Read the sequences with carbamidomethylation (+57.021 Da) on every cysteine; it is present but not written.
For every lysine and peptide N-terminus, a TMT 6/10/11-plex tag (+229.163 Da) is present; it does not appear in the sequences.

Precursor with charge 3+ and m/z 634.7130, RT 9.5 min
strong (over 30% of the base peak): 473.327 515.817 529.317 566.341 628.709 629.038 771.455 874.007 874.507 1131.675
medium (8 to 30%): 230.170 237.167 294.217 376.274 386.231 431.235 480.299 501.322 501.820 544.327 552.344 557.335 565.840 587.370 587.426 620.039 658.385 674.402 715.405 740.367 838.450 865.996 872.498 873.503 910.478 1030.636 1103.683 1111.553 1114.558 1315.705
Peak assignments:
y1 +K 376.274
y2 +P 473.327
y2(2+) 237.167
y3 +N 587.370
y4 +S 674.402
y5 +P 771.455
y5(2+) 386.231
y6 +T 872.498
y11 1315.705
b1 +K 587.426
b1(2+) 294.217
b5(2+) 480.299
b6 +A 1030.636
b6(2+) 515.817
b7 +T 1131.675
b7(2+) 566.341
b9(2+) +PS 658.385
b10(2+) +N 715.405
b7-H2O(2+) 557.335
a7 1103.683
precursor-H2O(3+) 628.709
precursor-NH3(3+) 629.038
cleaved tag 230.170
Sequence: KPTSSATPSNPK
ID confidence: firm
Alternative assignments: none in contention
Modifications: only the fixed ones; Calculated mass: 1901.1191 Da; Explained intensity: 67%; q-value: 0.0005; Taxon: Chaetomium thermophilum; Order not shown by the fragments: P2-S5
Likely co-fragmented peptide: EGIPPDQQR, charge 2, m/z 634.84; its peaks: y3 431.235, b3 529.317, y6 740.367, b6 838.450, y8 910.478

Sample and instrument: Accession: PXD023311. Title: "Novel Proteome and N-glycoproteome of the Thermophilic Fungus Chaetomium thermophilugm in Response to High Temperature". organism=Thermochaetoides thermophila. Sample conditions: strain: CGMCC 3.17990; material: mycelium; medium: CCM medium; time: 3 days growth; temperature: 30, 50 and 55 °C mixed in one TMT set; fraction: 5. Proteins were cut into peptides with trypsin. Instrument: Q Exactive Plus, HCD.